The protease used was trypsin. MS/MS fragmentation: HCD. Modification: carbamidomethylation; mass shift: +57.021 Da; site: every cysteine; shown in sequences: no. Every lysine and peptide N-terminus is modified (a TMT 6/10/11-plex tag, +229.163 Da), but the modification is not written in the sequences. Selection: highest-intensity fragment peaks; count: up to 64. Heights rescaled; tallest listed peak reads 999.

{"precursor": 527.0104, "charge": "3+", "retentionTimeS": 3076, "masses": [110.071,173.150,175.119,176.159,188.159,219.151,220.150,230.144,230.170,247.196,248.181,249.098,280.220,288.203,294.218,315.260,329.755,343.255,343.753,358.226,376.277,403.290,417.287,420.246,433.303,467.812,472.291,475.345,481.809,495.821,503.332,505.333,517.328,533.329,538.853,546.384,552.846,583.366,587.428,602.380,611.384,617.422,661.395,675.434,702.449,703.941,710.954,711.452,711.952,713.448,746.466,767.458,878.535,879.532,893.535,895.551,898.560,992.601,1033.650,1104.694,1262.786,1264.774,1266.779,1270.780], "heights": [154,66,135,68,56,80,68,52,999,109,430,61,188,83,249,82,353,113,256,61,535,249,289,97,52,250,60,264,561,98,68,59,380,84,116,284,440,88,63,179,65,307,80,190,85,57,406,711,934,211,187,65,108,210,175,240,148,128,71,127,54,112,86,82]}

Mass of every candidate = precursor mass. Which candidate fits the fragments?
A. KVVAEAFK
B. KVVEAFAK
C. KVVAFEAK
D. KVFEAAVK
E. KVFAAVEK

Option D. Matched b and y ions by option: 7 for A, 7 for B, 7 for C, 17 for D and 10 for E.

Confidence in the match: 0.99
Marked peaks: 230.170 cleaved tag, 294.218 b1(2+), 343.753 b2(2+), 376.277 y1, 417.287 b3(2+), 475.345 y2, 481.809 b4(2+), 517.328 b5(2+), 546.384 y3, 552.846 b6(2+), 587.428 b1, 602.380 b7(2+), 617.422 y4, 746.466 y5, 893.535 y6, 992.601 y7, 1033.650 b5, 1104.694 b6